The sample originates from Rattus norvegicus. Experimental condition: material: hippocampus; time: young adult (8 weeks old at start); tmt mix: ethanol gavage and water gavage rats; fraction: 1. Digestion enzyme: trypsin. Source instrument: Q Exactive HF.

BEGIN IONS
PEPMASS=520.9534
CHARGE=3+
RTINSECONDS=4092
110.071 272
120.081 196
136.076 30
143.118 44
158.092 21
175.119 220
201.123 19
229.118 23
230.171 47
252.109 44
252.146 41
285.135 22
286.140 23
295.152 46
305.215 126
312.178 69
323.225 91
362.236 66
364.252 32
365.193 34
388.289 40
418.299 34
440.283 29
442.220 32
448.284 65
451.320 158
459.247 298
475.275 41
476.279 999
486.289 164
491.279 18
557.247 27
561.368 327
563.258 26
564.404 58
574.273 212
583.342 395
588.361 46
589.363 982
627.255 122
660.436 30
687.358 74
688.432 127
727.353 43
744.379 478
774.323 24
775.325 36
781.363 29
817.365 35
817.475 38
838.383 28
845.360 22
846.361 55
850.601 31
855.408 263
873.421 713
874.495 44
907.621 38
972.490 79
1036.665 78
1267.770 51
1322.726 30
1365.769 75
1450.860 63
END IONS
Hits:
1. (+304.21)-GNLVEGLDFHR 99%
Elemental formula: C63[13C]7H110N18[15N]2O20
Precursor mass error: +0.2 ppm
Backbone bonds with an ion: 10 of 10
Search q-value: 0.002
Fragment annotation:
ion	m/z
immonium H	110.07
immonium F	120.08
y(1)-NH3	158.09
y(1)	175.12
internal-VE-CO	201.12
internal-VE	229.12
internal-FH	285.14
internal-VEG	286.14
y(2)-NH3	295.15
tag ion	305.22
y(2)	312.18
b(1)	362.24
y(3)-NH3	442.22
a(2)	448.28
y(3)	459.25
b(2)	476.28
y(4)-NH3	557.25
a(3)	561.37
y(4)	574.27
b(3)	589.36
a(4)	660.44
y(5)	687.36
b(4)	688.43
y(6)-NH3	727.35
y(6)	744.38
b(5)	817.48
y(7)-H2O	855.41
y(7)	873.42
b(6)	874.50
y(8)	972.49